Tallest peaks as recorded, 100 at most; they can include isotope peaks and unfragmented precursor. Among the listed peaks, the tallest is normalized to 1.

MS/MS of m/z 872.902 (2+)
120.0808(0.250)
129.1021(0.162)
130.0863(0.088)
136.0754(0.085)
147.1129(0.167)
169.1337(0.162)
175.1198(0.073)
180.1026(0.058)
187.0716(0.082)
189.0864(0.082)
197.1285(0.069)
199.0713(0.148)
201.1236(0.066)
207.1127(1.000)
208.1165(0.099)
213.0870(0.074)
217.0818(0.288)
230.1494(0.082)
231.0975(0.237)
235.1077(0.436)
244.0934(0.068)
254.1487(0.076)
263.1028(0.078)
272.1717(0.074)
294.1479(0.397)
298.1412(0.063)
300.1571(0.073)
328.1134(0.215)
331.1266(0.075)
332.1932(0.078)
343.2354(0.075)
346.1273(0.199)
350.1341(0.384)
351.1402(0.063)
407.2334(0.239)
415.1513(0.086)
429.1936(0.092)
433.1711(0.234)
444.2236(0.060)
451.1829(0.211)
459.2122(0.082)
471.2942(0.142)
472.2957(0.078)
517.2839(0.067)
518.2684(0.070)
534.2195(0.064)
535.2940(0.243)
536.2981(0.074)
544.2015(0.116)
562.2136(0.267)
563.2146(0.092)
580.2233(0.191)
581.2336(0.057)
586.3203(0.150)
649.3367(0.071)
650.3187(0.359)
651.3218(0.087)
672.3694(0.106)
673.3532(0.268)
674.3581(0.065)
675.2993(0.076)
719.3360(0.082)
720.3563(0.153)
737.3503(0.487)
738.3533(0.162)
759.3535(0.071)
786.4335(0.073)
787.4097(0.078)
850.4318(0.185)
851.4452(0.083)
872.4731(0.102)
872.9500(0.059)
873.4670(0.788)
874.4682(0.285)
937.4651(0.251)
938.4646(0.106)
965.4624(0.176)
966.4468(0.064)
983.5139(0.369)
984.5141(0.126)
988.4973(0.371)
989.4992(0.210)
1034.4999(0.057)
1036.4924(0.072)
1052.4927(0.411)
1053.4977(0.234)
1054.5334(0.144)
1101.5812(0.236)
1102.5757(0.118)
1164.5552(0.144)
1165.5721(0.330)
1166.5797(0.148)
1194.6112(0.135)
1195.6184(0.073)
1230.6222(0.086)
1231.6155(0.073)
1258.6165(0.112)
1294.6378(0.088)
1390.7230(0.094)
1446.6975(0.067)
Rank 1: SFDTEIDSLSN[+0.9840]QIM[+15.9949]K
Certainty: 0.98
Explained intensity: 77%
Cleavages seen: 13 of 14
Measured neutral mass: 1743.789 Da
Order not shown by the fragments: S1-F2
Assignments: 207.11 [a_2] | 873.47 [y_8-CH4SO] | 737.35 [y_6] | 235.11 [b_2] | 1052.49 [y_9] | 294.15 [y_2] | 350.13 [b_3] | 988.50 [y_9-CH4SO] | 650.32 [y_5] | 1165.57 [y_10] | 217.08 [DT internal] | 874.47 [y_8-CH4SO isotope] | 673.35 [y_6-CH4SO] | 562.21 [b_5-H2O] | 937.47 [y_8] | 120.08 [immonium F] | 535.29 [y_4] | 407.23 [y_3] | 231.10 [TE internal] | 1101.58 [y_10-CH4SO] | 1053.50 [y_9 isotope] | 433.17 [b_4-H2O] | 328.11 [DTE-H2O internal] | 451.18 [b_4] | 989.50 [y_9-CH4SO isotope] | 346.13 [DTE internal] | 580.22 [b_5] | 850.43 [y_7] | 147.11 [y_1] | 129.10 [y_1-H2O] | 738.35 [y_6 isotope] | 586.32 [y_5-CH4SO] | 1166.58 [y_10 isotope] | 199.07 [DT-H2O internal] | 471.29 [y_4-CH4SO] | 1102.58 [y_10-CH4SO isotope] | 938.46 [y_8 isotope] | 208.12 [a_2 isotope] | 563.21 [b_5-H2O isotope] | 130.09 [y_1-NH3] | 1294.64 [y_11] | 651.32 [y_5 isotope] | 1230.62 [y_11-CH4SO] | 189.09 [DT-CO internal] | 719.34 [y_6-H2O] | 459.21 [DTEI internal] | 230.15 [y_2-CH4SO] | 472.30 [y_4-CH4SO isotope] | 263.10 [FD internal] | 675.30 [b_6-H2O] | 343.24 [y_3-CH4SO] | 331.13 [SN[+0.9840]Q internal] | 213.09 [TE-H2O internal] | 536.30 [y_4 isotope] | 1231.62 [y_11-CH4SO isotope] | 786.43 [y_7-CH4SO] | 518.27 [y_4-NH3] | 244.09 [N[+0.9840]Q internal] | 517.28 [y_4-H2O] | 1446.70 [y_13-CH4SO] | 201.12 [SL internal] | 674.36 [y_6-CH4SO isotope] | 351.14 [b_3 isotope]

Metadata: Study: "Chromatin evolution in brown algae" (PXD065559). The study surveys histone post-translational modifications across brown algae and an outgroup to trace chromatin evolution. Histones from fertile gametophytes of several species were profiled by mass spectrometry to identify modifications, alongside ChIP-seq and RNA-seq. Protease used: trypsin. Fragment ions were generated by HCD.